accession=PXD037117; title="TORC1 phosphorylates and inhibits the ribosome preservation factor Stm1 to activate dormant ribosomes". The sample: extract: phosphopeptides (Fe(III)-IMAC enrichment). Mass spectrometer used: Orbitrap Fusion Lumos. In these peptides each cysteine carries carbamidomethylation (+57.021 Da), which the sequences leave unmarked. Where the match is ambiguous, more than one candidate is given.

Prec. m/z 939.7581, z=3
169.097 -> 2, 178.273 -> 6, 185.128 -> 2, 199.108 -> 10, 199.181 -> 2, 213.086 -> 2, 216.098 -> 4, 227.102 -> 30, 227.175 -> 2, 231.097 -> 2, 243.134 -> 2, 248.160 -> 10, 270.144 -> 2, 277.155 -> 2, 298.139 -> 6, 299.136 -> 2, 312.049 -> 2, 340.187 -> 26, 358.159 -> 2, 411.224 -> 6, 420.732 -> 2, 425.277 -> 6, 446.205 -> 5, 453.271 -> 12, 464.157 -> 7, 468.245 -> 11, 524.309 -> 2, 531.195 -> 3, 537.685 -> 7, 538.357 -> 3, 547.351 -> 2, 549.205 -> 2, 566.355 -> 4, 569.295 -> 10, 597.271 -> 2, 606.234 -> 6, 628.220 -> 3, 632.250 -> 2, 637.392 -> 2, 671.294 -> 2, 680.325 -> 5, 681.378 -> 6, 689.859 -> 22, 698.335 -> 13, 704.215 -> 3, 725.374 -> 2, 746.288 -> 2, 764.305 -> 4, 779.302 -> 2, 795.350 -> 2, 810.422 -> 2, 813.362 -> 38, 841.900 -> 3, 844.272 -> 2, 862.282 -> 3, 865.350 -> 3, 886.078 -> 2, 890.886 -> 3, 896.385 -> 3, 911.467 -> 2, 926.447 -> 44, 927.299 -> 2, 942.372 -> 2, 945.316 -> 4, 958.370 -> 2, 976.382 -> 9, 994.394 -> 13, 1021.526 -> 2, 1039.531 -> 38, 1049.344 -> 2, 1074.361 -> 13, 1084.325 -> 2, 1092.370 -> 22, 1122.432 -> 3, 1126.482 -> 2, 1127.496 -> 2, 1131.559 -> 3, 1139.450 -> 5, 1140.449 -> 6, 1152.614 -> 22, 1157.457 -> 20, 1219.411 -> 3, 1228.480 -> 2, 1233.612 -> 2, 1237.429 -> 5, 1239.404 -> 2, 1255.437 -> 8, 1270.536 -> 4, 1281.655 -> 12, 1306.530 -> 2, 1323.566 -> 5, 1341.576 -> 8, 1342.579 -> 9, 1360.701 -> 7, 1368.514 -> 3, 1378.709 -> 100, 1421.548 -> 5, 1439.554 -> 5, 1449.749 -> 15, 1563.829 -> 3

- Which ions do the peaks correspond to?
  AP internal 169.097, LA internal 185.128, PE-CO internal 199.108, LL-CO internal 199.181, TE-H2O internal 213.086, b(2) 216.098, PE internal 227.102, LL internal 227.175, TE internal 231.097, EL internal 243.134, y(2) 248.160, YL internal 277.155, APE internal 298.139, b(3)-H3PO4 299.136, PEL internal 340.187, LDE internal 358.159, y(3) 411.224, b(4)-H3PO4 446.205, PELL internal 453.271, y(4) 468.245, PELLL internal 566.355, y(5) 569.295, b(5)-H3PO4 606.234, y(6)-H2O 680.325, PELLLD internal 681.378, y(12)^2 689.859, y(6) 698.335, b(5) 704.215, y(13)^2 725.374, b(7)-H3PO4 764.305, y(7)-H2O 795.350, y(7) 813.362, b(7)-H2O 844.272, b(7) 862.282, b(8)-H3PO4 865.350, y(8) 926.447, b(8)-H2O 945.316, b(9)-H3PO4 994.394, y(9)-H2O 1021.526, y(9) 1039.531, b(9)-H2O 1074.361, b(9) 1092.370, y(10) 1152.614, b(10)-H3PO4 1157.457, b(10)-H2O 1237.429, b(10) 1255.437, b(11)-H3PO4 1270.536, y(11) 1281.655, b(12)-H3PO4 1341.576, b(12)-H3PO4+i 1342.579, y(12)-H2O 1360.701, b(11) 1368.514, y(12) 1378.709, b(12)-H2O 1421.548, b(12) 1439.554, y(13) 1449.749

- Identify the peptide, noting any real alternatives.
  TNT[Phospho]FCGTTEYLAPELLLDETGYTK - strong, 90%; alternatively T[Phospho]NTFCGTTEYLAPELLLDETGYTK - very weak, 10%
Same sequence; the site is what is uncertain.